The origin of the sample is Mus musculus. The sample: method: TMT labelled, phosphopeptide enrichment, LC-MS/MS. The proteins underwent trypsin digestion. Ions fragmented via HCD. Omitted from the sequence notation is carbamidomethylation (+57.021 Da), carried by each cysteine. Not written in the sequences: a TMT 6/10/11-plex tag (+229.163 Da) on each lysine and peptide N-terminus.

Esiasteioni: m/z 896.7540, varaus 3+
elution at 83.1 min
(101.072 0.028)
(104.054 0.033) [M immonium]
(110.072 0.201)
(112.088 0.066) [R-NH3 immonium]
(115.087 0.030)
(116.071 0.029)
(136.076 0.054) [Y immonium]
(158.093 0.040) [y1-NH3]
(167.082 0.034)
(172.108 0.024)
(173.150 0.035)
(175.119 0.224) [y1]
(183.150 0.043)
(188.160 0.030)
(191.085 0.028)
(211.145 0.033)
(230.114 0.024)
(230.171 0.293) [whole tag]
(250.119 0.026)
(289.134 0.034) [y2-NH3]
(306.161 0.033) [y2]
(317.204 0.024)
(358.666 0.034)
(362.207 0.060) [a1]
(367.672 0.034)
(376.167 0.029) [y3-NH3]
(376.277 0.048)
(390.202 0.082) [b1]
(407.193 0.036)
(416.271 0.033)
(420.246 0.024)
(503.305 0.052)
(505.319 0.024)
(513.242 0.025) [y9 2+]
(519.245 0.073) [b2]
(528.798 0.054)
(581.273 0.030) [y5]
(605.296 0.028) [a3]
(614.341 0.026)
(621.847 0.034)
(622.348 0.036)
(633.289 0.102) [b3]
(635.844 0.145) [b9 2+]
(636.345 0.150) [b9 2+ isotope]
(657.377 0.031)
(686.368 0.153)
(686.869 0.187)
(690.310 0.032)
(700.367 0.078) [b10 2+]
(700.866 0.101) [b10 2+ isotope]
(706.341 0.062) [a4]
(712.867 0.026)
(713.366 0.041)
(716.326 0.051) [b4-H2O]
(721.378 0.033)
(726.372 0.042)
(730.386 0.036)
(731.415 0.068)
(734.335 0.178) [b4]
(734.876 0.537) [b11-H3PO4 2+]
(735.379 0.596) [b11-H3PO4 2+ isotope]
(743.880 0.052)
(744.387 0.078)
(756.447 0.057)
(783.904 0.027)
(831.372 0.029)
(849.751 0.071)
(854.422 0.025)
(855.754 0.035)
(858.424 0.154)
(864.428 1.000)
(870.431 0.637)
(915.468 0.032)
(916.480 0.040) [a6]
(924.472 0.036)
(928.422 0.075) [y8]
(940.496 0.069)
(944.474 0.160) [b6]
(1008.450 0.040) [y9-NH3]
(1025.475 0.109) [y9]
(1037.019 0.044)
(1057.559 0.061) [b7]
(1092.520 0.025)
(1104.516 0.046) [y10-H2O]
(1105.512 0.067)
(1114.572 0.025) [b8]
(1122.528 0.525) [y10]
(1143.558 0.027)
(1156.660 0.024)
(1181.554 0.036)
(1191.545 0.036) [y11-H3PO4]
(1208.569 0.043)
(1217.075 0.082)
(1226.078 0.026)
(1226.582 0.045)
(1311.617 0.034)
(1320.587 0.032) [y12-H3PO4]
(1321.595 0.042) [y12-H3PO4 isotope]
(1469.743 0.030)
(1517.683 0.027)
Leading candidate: CENTPLIGRES(ph)PPPSYTSSMR, 99%
Calculated monoisotopic mass: 2687.2287 Da
Explained intensity: 49%
Organism: Mus musculus
Order taken from the database: P5-L6, P14-Y16, T17-S19